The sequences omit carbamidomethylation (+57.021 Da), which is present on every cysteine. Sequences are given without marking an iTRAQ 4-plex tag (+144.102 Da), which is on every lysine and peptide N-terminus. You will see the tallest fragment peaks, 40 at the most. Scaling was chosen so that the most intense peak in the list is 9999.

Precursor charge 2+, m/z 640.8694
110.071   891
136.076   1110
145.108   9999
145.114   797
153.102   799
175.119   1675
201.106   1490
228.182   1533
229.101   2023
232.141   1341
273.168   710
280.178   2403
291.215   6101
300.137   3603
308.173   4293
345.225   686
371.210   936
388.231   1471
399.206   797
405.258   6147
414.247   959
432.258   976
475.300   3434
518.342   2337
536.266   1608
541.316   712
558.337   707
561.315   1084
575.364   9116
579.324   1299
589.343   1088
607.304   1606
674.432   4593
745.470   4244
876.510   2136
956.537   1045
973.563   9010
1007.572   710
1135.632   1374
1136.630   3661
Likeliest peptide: YPMAVGLNK 0.99
Elemental formula: C53[13C]6H97N13[15N]2O14S; Precursor mass error: +3.1 ppm; Intensity explained: 75%; Order taken from the database: none
Marked peaks: 291.215 = y1, 405.258 = y2, 518.342 = y3, 575.364 = y4, 674.432 = y5, 745.470 = y6, 876.510 = y7, 973.563 = y8, 308.173 = b1, 536.266 = b3, 607.304 = b4, 388.231 = y2-NH3, 558.337 = y4-NH3, 956.537 = y8-NH3, 280.178 = a1, 201.106 = int. PM-CO, 229.101 = int. PM, 300.137 = int. PMA, 399.206 = int. PMAV, 136.076 = imm(Y), 145.108 = tag ion

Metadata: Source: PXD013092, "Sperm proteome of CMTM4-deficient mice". This one is from Mus musculus. Recorded for this sample: material: sperm; itraq mix: Cmtm4 knockout and wild type. The sample was digested using trypsin. Measured on Q Exactive.